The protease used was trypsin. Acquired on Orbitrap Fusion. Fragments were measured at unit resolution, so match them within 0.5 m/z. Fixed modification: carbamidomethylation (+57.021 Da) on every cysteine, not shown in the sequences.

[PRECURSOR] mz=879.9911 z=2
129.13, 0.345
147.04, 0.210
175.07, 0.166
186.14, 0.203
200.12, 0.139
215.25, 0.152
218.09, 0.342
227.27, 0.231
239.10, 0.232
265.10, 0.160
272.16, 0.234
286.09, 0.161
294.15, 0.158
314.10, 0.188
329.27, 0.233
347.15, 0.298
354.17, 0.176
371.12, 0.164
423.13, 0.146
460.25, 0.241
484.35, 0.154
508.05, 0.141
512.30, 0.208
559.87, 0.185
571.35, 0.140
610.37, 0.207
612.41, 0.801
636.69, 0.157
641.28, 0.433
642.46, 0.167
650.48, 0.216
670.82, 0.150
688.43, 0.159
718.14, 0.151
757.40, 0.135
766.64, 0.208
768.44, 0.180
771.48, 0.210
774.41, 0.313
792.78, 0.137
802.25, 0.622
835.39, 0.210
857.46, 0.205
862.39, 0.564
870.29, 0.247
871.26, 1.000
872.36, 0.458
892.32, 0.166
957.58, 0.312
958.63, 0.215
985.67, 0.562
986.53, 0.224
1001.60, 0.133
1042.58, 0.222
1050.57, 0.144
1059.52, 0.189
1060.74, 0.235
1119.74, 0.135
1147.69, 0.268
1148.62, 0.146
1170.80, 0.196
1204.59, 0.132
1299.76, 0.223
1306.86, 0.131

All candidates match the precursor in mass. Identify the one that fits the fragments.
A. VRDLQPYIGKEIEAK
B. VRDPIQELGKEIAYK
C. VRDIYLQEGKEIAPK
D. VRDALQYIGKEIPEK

VRDLQPYIGKEIEAK, labeled A. b and y ion matches: 17 for A, 3 for B, 4 for C and 3 for D.

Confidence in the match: 99%
Peaks accounted for: 129.13 is y1-18, 147.04 is y1, 200.12 is y2-18, 218.09 is y2, 239.10 is b2-17, 329.27 is y3-18, 347.15 is y3, 354.17 is b3-17, 371.12 is b3, 460.25 is y4, 484.35 is b4, 571.35 is y5-18, 612.41 is b5, 757.40 is y7-17, 774.41 is y7, 871.26 is p-18^2+, 985.67 is b8, 986.53 is b8 isotope, 1042.58 is b9, 1050.57 is y9, 1147.69 is y10, 1148.62 is y10 isotope, 1170.80 is b10, 1299.76 is b11